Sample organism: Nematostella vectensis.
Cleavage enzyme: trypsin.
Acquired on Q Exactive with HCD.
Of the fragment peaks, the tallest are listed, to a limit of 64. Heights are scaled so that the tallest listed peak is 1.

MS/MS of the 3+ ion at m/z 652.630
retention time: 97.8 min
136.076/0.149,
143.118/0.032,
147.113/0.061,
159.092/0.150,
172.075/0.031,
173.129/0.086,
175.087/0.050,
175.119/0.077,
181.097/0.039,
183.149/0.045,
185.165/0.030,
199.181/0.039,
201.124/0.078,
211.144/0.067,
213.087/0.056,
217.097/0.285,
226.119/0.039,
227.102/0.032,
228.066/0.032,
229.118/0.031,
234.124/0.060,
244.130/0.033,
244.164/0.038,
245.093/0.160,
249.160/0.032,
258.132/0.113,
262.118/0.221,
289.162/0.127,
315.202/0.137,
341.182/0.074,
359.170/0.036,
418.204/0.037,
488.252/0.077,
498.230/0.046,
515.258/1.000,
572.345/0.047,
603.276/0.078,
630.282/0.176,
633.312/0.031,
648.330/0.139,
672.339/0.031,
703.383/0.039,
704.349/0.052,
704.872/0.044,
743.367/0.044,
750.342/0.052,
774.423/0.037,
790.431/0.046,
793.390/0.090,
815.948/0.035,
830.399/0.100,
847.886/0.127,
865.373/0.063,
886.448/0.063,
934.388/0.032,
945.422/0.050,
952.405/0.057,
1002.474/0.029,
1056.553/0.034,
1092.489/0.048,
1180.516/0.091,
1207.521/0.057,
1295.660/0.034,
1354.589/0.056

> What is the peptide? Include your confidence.
FNPDKFDFDSLDPENR (99%)

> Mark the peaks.
173.13 SL-28 internal
175.12 y1
201.12 SL internal
213.09 PD internal
227.10 PE internal
229.12 LD internal
234.12 a2
244.13 DK internal
245.09 b2-17
258.13 y4^2+
262.12 b2
289.16 y2
341.18 PDK internal
359.17 b3
418.20 y3
488.25 PDKF internal
498.23 y4-17
515.26 y4
603.28 PDKFD internal
630.28 y5
743.37 y6
750.34 PDKFDF internal
830.40 y7
847.89 y14^2+
945.42 y8
1092.49 y9
1207.52 y10
1354.59 y11

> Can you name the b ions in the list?
b2 and b3.

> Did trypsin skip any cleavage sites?
The missed-cleavage count is 1, with no cut after K5.